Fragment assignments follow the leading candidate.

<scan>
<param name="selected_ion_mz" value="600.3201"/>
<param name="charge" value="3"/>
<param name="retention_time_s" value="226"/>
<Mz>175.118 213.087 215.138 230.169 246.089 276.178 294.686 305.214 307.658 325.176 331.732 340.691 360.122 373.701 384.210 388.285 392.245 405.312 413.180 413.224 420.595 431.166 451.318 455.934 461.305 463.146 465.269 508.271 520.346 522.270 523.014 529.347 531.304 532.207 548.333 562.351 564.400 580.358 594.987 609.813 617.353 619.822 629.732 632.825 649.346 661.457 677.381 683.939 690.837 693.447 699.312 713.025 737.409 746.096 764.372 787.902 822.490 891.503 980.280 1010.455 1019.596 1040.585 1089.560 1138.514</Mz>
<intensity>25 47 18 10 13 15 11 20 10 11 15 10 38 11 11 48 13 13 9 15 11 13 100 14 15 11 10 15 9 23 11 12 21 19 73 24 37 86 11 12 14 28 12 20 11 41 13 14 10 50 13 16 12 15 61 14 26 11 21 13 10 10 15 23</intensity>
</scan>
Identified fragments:
y1+ +K(+304.21)	451.32
y2+ +L	564.40
y3+ +P	661.46
y7+++	384.21
b1+ +(+304.21)-S	392.25
b3+ +QE	649.35
b4+ +D	764.37
intact tag	305.21
Top candidate: (+304.21)-SQEDMNEPLK(+304.21)
Estimated probability: 0.99
Runners-up: nothing close
Chemical formula: C64[13C]14H129N15[15N]4O26S | Calculated mass: 1797.9428 Da | Precursor mass error: -2.4 ppm | Explained intensity: 22% | Backbone bonds with an ion: 6 of 9 | Protein match: CLIP-associating protein 2 (CLASP2, O75122) | Taxon: Homo sapiens | Order not shown by the fragments: Q2-E3, M5-E7

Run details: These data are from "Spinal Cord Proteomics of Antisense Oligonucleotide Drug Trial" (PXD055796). In terms of species, the sample is from Homo sapiens. Conditions of this sample: run type: fraction series; material: spinal cord tissue; extract: high-pH reversed-phase peptide fraction; fraction: 49. Digestion of the proteins employed trypsin. Spectra from Orbitrap Astral, fragmentation method HCD.